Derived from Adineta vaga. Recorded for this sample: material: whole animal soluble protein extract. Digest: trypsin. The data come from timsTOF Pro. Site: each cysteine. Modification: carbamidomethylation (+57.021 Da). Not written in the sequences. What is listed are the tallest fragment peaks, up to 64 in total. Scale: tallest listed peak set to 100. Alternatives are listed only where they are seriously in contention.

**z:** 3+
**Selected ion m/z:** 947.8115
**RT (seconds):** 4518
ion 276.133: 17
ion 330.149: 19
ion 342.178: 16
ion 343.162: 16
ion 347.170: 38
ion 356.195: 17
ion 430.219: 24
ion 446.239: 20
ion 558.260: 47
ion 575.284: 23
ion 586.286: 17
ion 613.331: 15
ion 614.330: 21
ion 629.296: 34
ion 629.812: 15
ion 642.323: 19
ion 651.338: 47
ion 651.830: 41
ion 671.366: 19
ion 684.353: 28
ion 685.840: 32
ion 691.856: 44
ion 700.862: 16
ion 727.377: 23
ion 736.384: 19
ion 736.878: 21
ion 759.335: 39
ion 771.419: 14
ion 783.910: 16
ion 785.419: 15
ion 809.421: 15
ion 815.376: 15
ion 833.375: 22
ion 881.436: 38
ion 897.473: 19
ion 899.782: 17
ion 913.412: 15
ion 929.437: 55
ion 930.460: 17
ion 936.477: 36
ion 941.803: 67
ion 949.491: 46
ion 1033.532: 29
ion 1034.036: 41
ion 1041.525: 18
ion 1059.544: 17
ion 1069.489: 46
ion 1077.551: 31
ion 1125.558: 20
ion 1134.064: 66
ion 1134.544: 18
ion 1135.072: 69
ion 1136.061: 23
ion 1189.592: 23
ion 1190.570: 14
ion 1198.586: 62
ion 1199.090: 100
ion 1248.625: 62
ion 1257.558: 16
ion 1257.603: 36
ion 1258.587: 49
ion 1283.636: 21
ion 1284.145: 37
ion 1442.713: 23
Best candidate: QFAAE(+14.02)NTGILQNVAISTGMTENDFKK
Reliability: speculative, 35%
Neutral mass: 2840.413 Da
Fragment assignments:
* 276.133 = b2
* 330.149 = b3-NH3
* 342.178 = int(QNV)
* 347.170 = b3
* 629.296 = y11 2+
* 651.338 = y5
* 685.840 = y12 2+
* 759.335 = b7-NH3
* 815.376 = b8-H2O
* 833.375 = b8
* 881.436 = y7
* 929.437 = b9-NH3
* 941.803 = precursor-H2O 3+
* 1033.532 = y19 2+
* 1034.036 = y19 2+ 13C
* 1041.525 = b10-H2O
* 1059.544 = b10
* 1069.489 = y9
* 1257.558 = y11
* 1283.636 = y24 2+
* 1284.145 = y24 2+ 13C